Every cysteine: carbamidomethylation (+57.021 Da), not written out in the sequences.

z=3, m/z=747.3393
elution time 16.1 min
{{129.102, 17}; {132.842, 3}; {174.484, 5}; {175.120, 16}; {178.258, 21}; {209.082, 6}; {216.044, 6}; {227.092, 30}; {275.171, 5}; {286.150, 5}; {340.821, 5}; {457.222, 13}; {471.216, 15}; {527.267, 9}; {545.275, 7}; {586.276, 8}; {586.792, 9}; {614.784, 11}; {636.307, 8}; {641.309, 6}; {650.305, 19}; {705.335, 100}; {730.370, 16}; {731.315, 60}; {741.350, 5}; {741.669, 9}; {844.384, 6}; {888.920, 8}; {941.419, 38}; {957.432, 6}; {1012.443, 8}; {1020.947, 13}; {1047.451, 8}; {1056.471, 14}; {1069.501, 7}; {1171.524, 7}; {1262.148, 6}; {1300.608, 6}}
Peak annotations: 844.384 is y8, 941.419 is y9, 471.216 is y9^2, 1012.443 is y10, 1069.501 is y11, 1020.947 is y21^2, 1056.471 is y22^2, 1171.524 is b12, 586.276 is b12^2, 614.784 is b13^2, 650.305 is b14^2, 1047.451 is b22^2, 129.102 is y1-H2O, 641.309 is b14-H2O^2, 741.350 is precursor-H2O^3, 741.669 is precursor-NH3^3
Putative IDs:
1) KAEGEREGEGGAGAPDSSSFSSK (high)
Modified residues: none | Chemical formula: C90H142N28O39 | Error: -1.3 ppm | Matched intensity: 35% | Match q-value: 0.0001 | Protein: Microtubule-associated protein 1A (Map1a, Q9QYR6) | Residues: 1882-1904 | Neutral mass: 2238.996 Da | Residues the ladder does not order: E3-A12, D16-S22

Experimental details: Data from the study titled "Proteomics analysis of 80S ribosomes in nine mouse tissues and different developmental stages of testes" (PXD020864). This one is from Mus musculus. 80S monosomes isolated; proteins extracted in urea buffer, trypsin digested, desalted on tC18 Sep-Pak; nanoLC (Easy-nLC 1200, PepMap C18 trap and 25 cm analytical column) coupled to Orbitrap Fusion Lumos. Sample conditions: material: brain; time: adult; extract: 80S ribosome (monosome) proteins. The proteins underwent trypsin digestion. Run on Orbitrap Fusion Lumos, fragmented with HCD.